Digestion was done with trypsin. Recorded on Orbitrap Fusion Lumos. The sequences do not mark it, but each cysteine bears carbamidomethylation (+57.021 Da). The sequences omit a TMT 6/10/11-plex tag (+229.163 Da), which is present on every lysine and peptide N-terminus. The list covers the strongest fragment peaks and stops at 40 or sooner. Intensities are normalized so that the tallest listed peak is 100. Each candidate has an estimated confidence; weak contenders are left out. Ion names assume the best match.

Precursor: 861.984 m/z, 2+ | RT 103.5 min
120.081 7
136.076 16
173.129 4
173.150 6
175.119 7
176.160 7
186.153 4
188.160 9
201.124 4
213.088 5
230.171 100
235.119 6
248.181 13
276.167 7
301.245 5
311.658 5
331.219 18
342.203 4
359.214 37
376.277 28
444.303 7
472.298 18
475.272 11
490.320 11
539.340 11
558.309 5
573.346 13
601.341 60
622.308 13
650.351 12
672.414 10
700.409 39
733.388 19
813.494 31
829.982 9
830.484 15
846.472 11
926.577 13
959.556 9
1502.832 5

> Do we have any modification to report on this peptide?
Yes. To report: oxidation on M7.

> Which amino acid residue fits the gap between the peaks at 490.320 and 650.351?
The distance between the peaks is 160.031, which fits the residue mass of cysteine (C) with carbamidomethylation, 160.031.

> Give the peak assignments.
230.171 = whole tag, 331.219 = a1, 342.203 = int(LEV), 359.214 = b1, 376.277 = y1, 444.303 = a2, 472.298 = b2, 490.320 = y2, 573.346 = a3, 601.341 = b3, 650.351 = y3, 672.414 = a4, 700.409 = b4, 733.388 = y4-CH4SO, 813.494 = b5, 829.982 = precursor-CH4SO^2+, 830.484 = precursor-CH4SO^2+ isotope, 846.472 = y5-CH4SO, 926.577 = b6, 959.556 = y6-CH4SO

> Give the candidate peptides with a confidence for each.
ELEVLLM(+15.99)CNK, probability 99%

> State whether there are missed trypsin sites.
It has none.